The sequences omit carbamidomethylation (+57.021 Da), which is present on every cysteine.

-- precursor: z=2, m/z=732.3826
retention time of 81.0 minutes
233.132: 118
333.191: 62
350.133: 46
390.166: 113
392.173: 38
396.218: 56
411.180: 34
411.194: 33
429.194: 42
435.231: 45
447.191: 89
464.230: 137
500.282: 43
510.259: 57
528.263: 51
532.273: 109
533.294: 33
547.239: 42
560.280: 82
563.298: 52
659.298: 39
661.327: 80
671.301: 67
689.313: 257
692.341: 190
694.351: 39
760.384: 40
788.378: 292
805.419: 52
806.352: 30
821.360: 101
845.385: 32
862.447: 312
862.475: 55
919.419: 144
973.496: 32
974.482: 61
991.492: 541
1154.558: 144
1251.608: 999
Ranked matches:
* VIPYEGLEVMWK (99%)
Modified residues: none | Molecular formula: C70H106N14O18S | Precursor mass error: -1.6 ppm | Matched intensity: 62% | Backbone bonds with an ion: 9 of 11 | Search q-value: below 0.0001
Matched peaks: 1251.608 is y10; 991.492 is y8; 862.447 is y7; 689.313 is int PYEGLE; 692.341 is y5; 1154.558 is y9; 464.230 is y3; 390.166 is int PYE; 333.191 is y2; 563.298 is y4; 805.419 is y6; 350.133 is int YEG; 429.194 is int EGLE

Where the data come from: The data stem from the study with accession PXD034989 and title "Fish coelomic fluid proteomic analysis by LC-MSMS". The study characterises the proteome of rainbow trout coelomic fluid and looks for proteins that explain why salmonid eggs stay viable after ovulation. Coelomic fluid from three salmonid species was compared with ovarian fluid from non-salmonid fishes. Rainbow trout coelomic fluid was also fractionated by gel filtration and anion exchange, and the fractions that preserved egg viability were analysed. The proteins were cleaved with trypsin. Data acquired on timsTOF Pro.